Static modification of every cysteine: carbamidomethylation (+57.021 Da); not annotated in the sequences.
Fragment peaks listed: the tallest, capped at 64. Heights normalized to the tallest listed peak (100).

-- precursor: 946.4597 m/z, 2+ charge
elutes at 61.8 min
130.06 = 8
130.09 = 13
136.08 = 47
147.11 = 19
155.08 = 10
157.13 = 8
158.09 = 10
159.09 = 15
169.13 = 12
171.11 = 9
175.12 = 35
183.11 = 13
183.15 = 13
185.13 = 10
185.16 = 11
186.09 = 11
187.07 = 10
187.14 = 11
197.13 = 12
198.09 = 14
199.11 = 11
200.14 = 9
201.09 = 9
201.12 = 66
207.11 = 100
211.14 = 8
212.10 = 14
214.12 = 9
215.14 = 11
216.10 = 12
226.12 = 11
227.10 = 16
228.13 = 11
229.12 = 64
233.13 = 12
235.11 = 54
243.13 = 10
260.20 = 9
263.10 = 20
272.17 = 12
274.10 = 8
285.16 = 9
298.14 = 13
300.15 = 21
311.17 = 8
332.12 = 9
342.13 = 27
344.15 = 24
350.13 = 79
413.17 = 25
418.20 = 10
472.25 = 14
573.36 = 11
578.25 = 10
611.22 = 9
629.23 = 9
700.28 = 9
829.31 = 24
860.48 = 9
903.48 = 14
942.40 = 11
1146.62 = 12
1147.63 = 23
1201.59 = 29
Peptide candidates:
1. SFDIDLPEDASEAEIIK (confidence 0.99)
Modified residues: none
Elemental formula: C83H130N18O32
Calculated mass: 1890.9099 Da
Bonds covered: 8 of 16
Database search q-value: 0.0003
Residues the ladder does not order: S1-F2, I4-D5, P7-D9, A10-E12, A13-I15
Annotation: 207.11 a2 | 350.13 b3 | 235.11 b2 | 1201.59 y11 | 342.13 int(PED) | 413.17 int(PEDA) | 344.15 int(DID) | 147.11 y1 | 130.09 y1-NH3 | 573.36 y5 | 578.25 b5 | 260.20 y2 | 332.12 b3-H2O | 860.48 y8 | 274.10 int(DAS)

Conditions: Digestion was done with trypsin. The peptide ions were fragmented by HCD.